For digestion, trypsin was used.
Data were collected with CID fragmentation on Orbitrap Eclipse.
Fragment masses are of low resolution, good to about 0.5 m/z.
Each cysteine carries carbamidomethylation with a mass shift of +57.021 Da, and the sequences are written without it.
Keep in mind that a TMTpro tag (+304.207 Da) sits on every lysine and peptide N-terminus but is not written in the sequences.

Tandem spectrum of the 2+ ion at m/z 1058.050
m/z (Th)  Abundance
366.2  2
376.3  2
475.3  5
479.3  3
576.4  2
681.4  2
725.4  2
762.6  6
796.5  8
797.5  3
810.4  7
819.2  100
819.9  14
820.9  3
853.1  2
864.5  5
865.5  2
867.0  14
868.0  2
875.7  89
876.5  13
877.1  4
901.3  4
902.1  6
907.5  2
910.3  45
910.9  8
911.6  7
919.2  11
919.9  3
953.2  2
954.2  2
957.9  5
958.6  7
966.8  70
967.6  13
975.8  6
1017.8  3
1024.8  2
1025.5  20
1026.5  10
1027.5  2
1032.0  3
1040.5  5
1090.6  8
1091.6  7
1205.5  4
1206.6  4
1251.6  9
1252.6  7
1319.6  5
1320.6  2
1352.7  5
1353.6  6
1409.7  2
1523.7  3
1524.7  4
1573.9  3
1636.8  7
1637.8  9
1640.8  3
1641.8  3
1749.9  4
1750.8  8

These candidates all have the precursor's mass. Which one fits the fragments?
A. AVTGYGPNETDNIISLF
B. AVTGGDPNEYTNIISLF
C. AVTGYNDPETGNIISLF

C, which is AVTGYNDPETGNIISLF.

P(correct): 99%
Marked peaks:
910.3 → b6
1025.5 → b7
1026.5 → b7 iso1
1251.6 → b9
1090.6 → y10
796.5 → b5
1636.8 → b13
1252.6 → b9 iso1
475.3 → b2
864.5 → y8
1319.6 → y12
1352.7 → b10
1749.9 → b14
1524.7 → b12 iso1
797.5 → b5 iso1
1523.7 → b12
479.3 → y4
1641.8 → y15 iso1
1640.8 → y15
1409.7 → b11
576.4 → b3
366.2 → y3
376.3 → b1
865.5 → y8 iso1
1320.6 → y12 iso1